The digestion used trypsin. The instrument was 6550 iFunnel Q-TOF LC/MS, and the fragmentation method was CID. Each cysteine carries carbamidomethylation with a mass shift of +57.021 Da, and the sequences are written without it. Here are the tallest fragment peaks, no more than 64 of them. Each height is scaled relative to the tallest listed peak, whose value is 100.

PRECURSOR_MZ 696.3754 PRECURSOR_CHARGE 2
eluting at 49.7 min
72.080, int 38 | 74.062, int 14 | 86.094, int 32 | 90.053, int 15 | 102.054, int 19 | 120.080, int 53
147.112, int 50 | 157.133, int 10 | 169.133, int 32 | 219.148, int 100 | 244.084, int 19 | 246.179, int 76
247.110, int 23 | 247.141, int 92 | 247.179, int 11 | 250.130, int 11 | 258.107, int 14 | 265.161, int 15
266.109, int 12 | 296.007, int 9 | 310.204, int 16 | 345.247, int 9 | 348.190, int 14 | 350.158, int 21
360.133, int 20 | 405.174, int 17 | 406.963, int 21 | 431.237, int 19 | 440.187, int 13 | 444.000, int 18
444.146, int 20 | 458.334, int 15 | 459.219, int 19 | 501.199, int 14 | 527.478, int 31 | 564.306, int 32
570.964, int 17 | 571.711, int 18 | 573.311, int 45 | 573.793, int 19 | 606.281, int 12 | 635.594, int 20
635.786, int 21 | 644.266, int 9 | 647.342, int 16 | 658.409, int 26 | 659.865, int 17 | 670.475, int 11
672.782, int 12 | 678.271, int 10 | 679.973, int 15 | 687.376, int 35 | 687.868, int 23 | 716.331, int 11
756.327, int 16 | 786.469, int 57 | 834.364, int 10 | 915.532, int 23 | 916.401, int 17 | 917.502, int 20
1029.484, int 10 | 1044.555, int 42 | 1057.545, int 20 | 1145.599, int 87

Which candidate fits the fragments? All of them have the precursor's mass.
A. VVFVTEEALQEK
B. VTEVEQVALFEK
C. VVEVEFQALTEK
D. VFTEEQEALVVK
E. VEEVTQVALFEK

Candidate D: VFTEEQEALVVK. Ion types: b and y; matched: 1 for A, 1 for B, 1 for C, 12 for D and 1 for E.

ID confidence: very high, 99%
What each peak is:
imm. V 72.08
imm. L/I 86.09
imm. E 102.05
imm. F 120.08
y1+ 147.11
a2+ 219.15
y2+ 246.18
b2+ 247.14
internal EQ 258.11
y3+ 345.25
b3+ 348.19
y4+ 458.33
b4-H2O+ 459.22
y10-H2O++ 564.31
y10++ 573.31
b5+ 606.28
y6+ 658.41
precursor-H2O++ 687.38
precursor-NH3++ 687.87
b6-H2O+ 716.33
y7+ 786.47
b8-H2O+ 916.40
b9-H2O+ 1029.48
y9+ 1044.56
y10+ 1145.60